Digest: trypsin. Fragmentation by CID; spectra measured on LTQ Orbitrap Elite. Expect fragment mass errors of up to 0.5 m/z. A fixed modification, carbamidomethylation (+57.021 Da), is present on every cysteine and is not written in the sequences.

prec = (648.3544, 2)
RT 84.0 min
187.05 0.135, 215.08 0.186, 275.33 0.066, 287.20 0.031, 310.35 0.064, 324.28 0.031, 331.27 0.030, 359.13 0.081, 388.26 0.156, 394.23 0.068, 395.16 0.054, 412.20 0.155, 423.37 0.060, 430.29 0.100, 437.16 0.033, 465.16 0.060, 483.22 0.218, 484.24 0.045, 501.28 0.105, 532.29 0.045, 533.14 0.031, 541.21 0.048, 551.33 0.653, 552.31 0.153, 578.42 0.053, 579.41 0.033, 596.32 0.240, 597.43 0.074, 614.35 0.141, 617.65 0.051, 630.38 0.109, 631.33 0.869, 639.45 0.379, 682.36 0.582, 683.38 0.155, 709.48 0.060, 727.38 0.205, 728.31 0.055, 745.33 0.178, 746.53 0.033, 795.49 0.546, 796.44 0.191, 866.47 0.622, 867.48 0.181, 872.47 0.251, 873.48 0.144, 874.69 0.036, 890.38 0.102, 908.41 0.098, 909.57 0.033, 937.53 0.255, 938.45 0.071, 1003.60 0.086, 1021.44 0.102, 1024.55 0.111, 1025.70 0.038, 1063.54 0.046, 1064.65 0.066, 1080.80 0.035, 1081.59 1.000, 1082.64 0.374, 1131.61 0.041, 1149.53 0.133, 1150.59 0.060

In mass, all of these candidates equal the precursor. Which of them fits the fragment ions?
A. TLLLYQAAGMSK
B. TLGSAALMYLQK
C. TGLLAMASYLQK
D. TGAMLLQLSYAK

B, sequence TLGSAALMYLQK. Match counts for b and y ions: 6 for A, 20 for B, 10 for C and 4 for D.

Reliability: 99%
Assignments: a2 (187.05) | b2 (215.08) | a4 (331.27) | b4 (359.13) | y3 (388.26) | b5-H2O (412.20) | b5 (430.29) | b6-H2O (483.22) | b6-H2O iso1 (484.24) | b6 (501.28) | y10-H2O²⁺ (532.29) | y10²⁺ (541.21) | y4 (551.33) | y4 iso1 (552.31) | b7-H2O (596.32) | b7-H2O iso1 (597.43) | b7 (614.35) | p-H2O²⁺ (639.45) | y5 (682.36) | y5 iso1 (683.38) | b8-H2O (727.38) | b8-H2O iso1 (728.31) | b8 (745.33) | b8 iso1 (746.53) | y6 (795.49) | y6 iso1 (796.44) | y7 (866.47) | y7 iso1 (867.48) | b9-H2O (890.38) | b9 (908.41) | b9 iso1 (909.57) | y8 (937.53) | y8 iso1 (938.45) | b10-H2O (1003.60) | b10 (1021.44) | y9 (1024.55) | y9 iso1 (1025.70) | y10-H2O (1063.54) | y10-NH3 (1064.65) | y10 (1081.59) | y10 iso1 (1082.64) | b11-H2O (1131.61) | b11 (1149.53) | b11 iso1 (1150.59)